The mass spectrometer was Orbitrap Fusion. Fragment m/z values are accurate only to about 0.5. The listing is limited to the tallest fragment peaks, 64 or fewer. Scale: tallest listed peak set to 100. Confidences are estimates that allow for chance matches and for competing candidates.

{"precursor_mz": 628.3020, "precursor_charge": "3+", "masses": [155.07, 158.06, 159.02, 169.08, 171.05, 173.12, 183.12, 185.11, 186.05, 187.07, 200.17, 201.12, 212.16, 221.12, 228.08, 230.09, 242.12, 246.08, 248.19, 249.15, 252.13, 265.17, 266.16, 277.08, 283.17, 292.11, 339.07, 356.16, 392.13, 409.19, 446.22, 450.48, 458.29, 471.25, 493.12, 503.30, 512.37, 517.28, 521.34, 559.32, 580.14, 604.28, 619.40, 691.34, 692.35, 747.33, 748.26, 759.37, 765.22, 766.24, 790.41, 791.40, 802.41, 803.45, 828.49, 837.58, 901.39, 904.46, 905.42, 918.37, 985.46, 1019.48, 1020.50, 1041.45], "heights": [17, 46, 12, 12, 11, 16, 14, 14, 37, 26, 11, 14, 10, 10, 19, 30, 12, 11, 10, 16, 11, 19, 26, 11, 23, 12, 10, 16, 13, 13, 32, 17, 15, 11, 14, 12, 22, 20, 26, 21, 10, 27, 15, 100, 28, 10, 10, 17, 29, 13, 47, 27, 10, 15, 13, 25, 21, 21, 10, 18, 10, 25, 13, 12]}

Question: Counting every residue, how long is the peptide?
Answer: Residue count: 17.

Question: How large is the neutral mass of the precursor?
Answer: The value is 1881.884 Da, the product of (m/z − 1.00728) and 3.

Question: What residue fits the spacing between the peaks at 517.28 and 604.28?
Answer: The two peaks differ by 87.00; this matches serine (S), residue mass 87.03.

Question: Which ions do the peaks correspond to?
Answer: 155.07: y1, 283.17: y2, 446.22: y3, 517.28: y4, 604.28: y5, 691.34: y6, 790.41: y7, 918.37: y8, 1019.48: y9, 186.05: b2, 765.22: b7, 265.17: y2-H2O, 266.16: y2-NH3, 356.16: b4-H2O, 748.26: b7-NH3, 158.06: a2, 692.35: y6 M+1, 766.24: b7 M+1, 791.40: y7 M+1, 1020.50: y9 M+1

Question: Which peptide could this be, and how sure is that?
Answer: NASTFEDVTQVSSAYQK[Label:13C(6)15N(2)]
Reliability: very high

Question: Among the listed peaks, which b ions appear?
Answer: b2 and b7.